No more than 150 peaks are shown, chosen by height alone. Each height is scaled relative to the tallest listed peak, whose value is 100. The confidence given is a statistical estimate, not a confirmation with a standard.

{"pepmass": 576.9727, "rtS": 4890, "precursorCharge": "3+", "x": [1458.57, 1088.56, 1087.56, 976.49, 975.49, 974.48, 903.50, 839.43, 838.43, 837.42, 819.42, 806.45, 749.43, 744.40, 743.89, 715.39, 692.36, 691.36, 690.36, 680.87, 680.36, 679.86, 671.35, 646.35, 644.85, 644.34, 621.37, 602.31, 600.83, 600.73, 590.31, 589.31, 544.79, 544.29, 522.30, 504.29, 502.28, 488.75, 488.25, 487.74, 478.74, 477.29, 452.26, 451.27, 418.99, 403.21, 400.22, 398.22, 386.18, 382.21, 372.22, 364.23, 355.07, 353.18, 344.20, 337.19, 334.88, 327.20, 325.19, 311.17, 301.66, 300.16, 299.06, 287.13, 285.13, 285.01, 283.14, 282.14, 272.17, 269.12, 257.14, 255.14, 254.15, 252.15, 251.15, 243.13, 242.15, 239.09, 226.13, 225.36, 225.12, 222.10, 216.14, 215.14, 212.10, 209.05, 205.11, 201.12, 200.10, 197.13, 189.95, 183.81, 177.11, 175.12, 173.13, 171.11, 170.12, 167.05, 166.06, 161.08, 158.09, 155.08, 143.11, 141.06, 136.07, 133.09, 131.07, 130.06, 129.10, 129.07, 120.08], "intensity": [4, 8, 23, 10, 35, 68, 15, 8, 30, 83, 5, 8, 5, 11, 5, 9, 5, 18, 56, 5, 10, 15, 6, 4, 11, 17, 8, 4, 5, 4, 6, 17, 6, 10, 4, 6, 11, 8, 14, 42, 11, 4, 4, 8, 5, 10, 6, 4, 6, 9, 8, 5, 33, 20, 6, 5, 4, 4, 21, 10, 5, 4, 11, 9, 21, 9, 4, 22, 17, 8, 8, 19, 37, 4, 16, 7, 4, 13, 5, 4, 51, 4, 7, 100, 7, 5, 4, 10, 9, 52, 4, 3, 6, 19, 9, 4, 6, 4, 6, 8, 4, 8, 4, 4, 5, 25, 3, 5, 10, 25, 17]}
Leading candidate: ELGAASLLHFTSVMPR
How sure: very strong
Modifications: none | Backbone bonds with an ion: 14 of 15 | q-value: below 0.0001 | Protein match: Glutathionylspermidine synthase pre-ATP-grasp-like domain-containing protein (NITMOv2_4077, A0A0K2GHR0) | Location: 315-330 | Measured neutral mass: 1727.896 Da
Annotated peaks:
ion	m/z
y1 +R	175.12
y2 +P	272.17
y3 +M	403.21
y4 +V	502.28
y5 +S	589.31
y6 +T	690.36
y7 +F	837.42
y8 +H	974.48
y8++	487.74
y9 +L	1087.56
y9++	544.29
y10++ +L	600.83
y11++ +S	644.34
y12++ +A	679.86
y13++ +A	715.39
y14++ +G	743.89
b2 +EL	243.13
b3 +G	300.16
y1-NH3	158.09
y2-NH3	255.14
y3-NH3	386.18
y7-H2O	819.42
y8-H2O++	478.74
y12-NH3++	671.35
b2-H2O	225.12
b3-H2O	282.14
b4-H2O	353.18
a2	215.14
GA internal	129.07
LG internal	171.11
SL-CO internal	173.13
GAA internal	200.10
SL internal	201.12
LGA internal	242.15
LH internal	251.15
HF-CO internal	257.14
HF internal	285.13
GAAS internal	287.13
LLH internal	364.23
LHF internal	398.22
imm. F	120.08
a2 isotope	216.14
b2-H2O isotope	226.13
LH internal isotope	252.15
y8++ isotope	488.25
y9++ isotope	544.79
y5 isotope	590.31
y11++ isotope	644.85
y12++ isotope	680.36
y12++ 2nd isotope	680.87
y6 isotope	691.36
y6 2nd isotope	692.36
y7 isotope	838.43
y7 2nd isotope	839.43
y8 isotope	975.49
y8 2nd isotope	976.49
y9 isotope	1088.56

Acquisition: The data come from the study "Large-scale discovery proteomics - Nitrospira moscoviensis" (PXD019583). This sample is of Nitrospira moscoviensis origin. Experimental condition: run type: fraction series; strain: M-1; genome: NZ_CP011801.1; material: cells; medium: NOB mineral salts medium with nitrite; setting: membrane bioreactor, steady state; extract: soluble protein fraction, high pH reversed-phase fractionated; fraction: high pH fraction 8. Enzymatic digestion was performed using trypsin. Data acquired on Q Exactive.